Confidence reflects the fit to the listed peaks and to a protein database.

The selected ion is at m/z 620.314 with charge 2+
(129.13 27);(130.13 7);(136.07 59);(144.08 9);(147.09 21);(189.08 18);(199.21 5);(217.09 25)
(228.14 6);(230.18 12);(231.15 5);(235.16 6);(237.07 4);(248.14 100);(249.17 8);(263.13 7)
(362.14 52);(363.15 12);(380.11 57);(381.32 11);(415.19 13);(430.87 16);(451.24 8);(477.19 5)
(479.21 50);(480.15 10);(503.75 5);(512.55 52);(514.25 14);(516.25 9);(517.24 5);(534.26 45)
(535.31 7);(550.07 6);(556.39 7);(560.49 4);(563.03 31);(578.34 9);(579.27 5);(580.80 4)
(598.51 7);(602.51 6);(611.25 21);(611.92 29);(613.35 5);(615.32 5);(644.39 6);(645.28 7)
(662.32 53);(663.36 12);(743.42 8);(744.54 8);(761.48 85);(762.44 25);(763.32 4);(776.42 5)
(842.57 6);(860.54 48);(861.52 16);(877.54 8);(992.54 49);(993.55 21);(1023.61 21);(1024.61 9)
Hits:
* DTYVVKGNDTK - 99%
Modified residues: none | Elemental formula: C53H86N14O20 | Monoisotopic mass: 1238.6143 Da | Intensity explained: 84% | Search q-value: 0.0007 | Cleavage: one end was not made by the enzyme | Residues the ladder does not order: none
Fragment matches: 129.13 -> y1-H2O; 136.07 -> imm(Y); 147.09 -> y1; 189.08 -> a2; 199.21 -> b2-H2O; 217.09 -> b2; 230.18 -> y2-H2O; 248.14 -> y2; 362.14 -> b3-H2O; 363.15 -> y3; 380.11 -> b3; 430.87 -> y8^2+; 451.24 -> a4; 477.19 -> y4; 479.21 -> b4; 480.15 -> b4 isotope; 512.55 -> y9^2+; 516.25 -> y5-H2O; 534.26 -> y5; 535.31 -> y5 isotope; 563.03 -> y10^2+; 578.34 -> b5; 579.27 -> b5 isotope; 611.25 -> p-H2O^2+; 644.39 -> y6-H2O; 645.28 -> y6-NH3; 662.32 -> y6; 663.36 -> y6 isotope; 743.42 -> y7-H2O; 761.48 -> y7; 762.44 -> y7 isotope; 842.57 -> y8-H2O; 860.54 -> y8; 861.52 -> y8 isotope; 877.54 -> b8; 992.54 -> b9; 993.55 -> b9 isotope; 1023.61 -> y9; 1024.61 -> y9 isotope

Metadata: The sample: organism: Ruminiclostridium cellulolyticum + Desulfovibrio vulgaris + Methanospirillum hungatei + Methanosaeta concilii; strain: H10 + Hildenborough + JF-1 + GP6; material: cells (quad-culture cell pellet); medium: modified VM medium with 10 g/L cellulose. The enzyme used for digestion was trypsin. Instrument: LTQ Orbitrap Elite, HCD. Fragment m/z values are accurate only to about 0.5.